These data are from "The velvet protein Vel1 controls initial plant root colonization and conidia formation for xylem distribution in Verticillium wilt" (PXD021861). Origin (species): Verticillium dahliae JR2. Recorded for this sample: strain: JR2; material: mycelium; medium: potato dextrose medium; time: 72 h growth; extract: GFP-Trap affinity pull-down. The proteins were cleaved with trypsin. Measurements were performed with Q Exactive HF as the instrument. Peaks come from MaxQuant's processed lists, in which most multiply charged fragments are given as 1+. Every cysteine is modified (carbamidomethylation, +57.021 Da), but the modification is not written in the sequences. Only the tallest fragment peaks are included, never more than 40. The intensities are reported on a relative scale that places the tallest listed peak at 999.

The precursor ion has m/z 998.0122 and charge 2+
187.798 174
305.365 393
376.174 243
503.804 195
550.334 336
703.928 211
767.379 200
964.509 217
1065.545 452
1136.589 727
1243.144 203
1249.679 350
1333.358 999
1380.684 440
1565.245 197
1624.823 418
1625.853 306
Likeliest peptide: AALDPFMLATDLADYLVR 0.90
Modified residues: none; Molecular formula: C91H143N21O27S; Monoisotopic mass: 1994.0183 Da; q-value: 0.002; Observed mass: 1994.010 Da; Order taken from the database: A1-D4, P5-M7, D11-D14, Y15-R18
Assignments:
550.334 → y4+
964.509 → y8+
1065.545 → y9+
1136.589 → y10+
1249.679 → y11+
1624.823 → y14+